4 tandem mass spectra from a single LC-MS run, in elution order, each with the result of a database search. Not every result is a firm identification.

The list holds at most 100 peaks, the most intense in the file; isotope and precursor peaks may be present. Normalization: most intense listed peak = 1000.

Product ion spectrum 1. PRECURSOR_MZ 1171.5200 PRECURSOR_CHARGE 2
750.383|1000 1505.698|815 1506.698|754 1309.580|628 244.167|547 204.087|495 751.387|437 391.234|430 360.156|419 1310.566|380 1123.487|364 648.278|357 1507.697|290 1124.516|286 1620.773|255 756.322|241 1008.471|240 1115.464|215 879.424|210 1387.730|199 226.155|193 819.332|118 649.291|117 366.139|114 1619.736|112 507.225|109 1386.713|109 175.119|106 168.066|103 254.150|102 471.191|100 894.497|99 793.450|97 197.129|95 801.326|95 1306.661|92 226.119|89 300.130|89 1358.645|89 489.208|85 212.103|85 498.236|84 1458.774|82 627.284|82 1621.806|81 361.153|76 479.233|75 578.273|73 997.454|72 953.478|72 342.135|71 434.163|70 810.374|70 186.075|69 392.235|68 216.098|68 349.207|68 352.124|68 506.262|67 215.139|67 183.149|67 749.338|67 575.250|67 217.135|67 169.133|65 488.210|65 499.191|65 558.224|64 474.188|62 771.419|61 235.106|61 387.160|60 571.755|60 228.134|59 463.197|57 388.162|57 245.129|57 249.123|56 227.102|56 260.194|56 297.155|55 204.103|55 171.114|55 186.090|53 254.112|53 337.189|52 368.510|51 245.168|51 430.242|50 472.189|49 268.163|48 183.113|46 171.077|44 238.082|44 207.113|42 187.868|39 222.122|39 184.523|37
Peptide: TSQGNSFNPVWDEEPFDFPK isolated at M+1 (confidence 65%) or TSQGN(deam)SFNPVWDEEPFDFPK (confidence 15%)
Peaks accounted for, taking the likeliest candidate: 244.167: y2, 391.234: y3, 506.262: y4, 750.383: y6, 879.424: y7, 1008.471: y8, 1123.487: y9, 1309.580: y10, 1505.698: y12, 1619.736: y13, 810.374: y13++, 488.210: b5, 575.250: b6, 226.155: y2-H2O, 171.077: b2-H2O, 471.191: b5-NH3, 558.224: b6-NH3, 819.332: b8-NH3, 300.130: internal-QGN, 360.156: internal-PFD, 387.160: internal-SQGN, 463.197: internal-NSFN, 498.236: internal-PVWD, 507.225: internal-PFDF, 756.322: internal-PVWDEE, 245.168: y2 iso1, 392.235: y3 iso1, 472.189: b5-NH3 iso1, 751.387: y6 iso1, 1506.698: y12 iso1, 1507.697: y12 iso2

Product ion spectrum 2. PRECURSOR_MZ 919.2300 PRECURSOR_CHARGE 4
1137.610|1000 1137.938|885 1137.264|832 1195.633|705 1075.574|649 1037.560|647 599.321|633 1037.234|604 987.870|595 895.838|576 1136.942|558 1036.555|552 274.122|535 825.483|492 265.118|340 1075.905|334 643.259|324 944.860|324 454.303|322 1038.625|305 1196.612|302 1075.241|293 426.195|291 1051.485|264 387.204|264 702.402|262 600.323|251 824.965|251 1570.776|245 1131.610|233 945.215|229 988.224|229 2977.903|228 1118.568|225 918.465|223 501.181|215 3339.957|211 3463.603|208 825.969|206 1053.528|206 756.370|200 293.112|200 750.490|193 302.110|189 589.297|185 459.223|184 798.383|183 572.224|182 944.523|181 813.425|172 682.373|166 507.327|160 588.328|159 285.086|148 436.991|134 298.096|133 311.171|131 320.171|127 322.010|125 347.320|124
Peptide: TYWDFEFPRPFLPNVDFVGGLHC(cam)KPAKPLPK isolated at M+1 (confidence 85%)
Peaks accounted for: 454.303: y4, 750.490: y7, 1038.625: y9, 588.328: y10++, 824.965: y15++, 944.523: y25+++, 1036.555: y27+++, 1136.942: y29+++, 265.118: b2, 944.860: y25+++ iso1

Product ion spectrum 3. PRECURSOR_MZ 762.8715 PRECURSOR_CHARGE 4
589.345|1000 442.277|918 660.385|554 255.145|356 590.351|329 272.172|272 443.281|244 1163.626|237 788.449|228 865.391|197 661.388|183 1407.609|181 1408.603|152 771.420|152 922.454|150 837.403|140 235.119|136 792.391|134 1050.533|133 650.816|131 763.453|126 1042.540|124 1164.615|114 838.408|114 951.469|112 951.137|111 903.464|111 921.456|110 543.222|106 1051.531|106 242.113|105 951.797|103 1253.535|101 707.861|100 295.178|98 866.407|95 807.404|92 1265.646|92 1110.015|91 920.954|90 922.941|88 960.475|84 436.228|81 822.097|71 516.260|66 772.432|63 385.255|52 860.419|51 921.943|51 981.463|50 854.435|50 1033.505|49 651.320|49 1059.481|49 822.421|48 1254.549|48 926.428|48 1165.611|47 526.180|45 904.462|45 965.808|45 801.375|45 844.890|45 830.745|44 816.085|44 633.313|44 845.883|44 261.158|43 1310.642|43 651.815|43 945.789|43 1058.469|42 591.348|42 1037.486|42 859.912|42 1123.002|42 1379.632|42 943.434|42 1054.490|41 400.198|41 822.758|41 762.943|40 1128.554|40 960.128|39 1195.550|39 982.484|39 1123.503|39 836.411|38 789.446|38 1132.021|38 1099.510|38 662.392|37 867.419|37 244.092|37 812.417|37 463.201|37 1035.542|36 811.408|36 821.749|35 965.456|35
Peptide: GPSWDPFRDWYPHSRLFDQAFGLPR isolated at M+1 (confidence 90%)
Peaks accounted for: 272.172: y2, 385.255: y3, 442.277: y4, 589.345: y5, 295.178: y5++, 660.385: y6, 788.449: y7, 903.464: y8, 1050.533: y9, 1163.626: y10, 1310.642: y21++, 242.113: b3, 543.222: b5, 943.434: b8, 1058.469: b9, 1407.609: b11, 255.145: y2-NH3, 771.420: y7-NH3, 1033.505: y9-NH3, 812.417: y14-NH3++, 926.428: b8-NH3, 1379.632: b23-H2O++, 235.119: internal-PH, 244.092: internal-DQ, 261.158: internal-LF, 443.281: y4 iso1, 590.351: y5 iso1, 661.388: y6 iso1, 662.392: y6 iso2, 789.446: y7 iso1, 904.462: y8 iso1, 1051.531: y9 iso1, 1059.481: b9 iso1, 1408.603: b11 iso1

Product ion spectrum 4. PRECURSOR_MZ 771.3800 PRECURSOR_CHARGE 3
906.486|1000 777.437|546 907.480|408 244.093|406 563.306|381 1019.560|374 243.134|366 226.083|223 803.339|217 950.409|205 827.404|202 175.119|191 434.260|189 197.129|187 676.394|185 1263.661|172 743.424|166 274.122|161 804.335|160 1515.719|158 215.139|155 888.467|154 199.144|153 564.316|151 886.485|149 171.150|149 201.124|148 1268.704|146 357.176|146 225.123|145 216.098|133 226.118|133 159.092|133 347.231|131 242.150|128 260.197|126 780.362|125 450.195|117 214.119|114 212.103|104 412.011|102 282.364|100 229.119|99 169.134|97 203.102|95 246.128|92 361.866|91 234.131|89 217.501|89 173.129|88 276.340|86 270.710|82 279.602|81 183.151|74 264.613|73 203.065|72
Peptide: QLDQC(cam)SAFVNEIETIESSLK isolated at M+1 (confidence 90%)
Peaks accounted for: 260.197: y2, 347.231: y3, 434.260: y4, 563.306: y5, 676.394: y6, 777.437: y7, 906.486: y8, 1019.560: y9, 242.150: b2, 357.176: b3, 803.339: b7, 950.409: b8, 888.467: y8-H2O, 225.123: b2-NH3, 173.129: internal-SL-CO, 197.129: internal-TI-H2O, 201.124: internal-SL, 214.119: internal-VN, 215.139: internal-TI, 216.098: internal-DQ-CO, 229.119: internal-LD, 243.134: internal-EI, 244.093: internal-DQ

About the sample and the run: The sample material stems from Homo sapiens. The sample: material: colon mucosa biopsy (sigmoid); clinical group: ulcerative colitis (non-inflamed tissue); method: nanoLC C18, Q Exactive Plus, positive DDA, label-free. Digested with trypsin. Ions fragmented via HCD.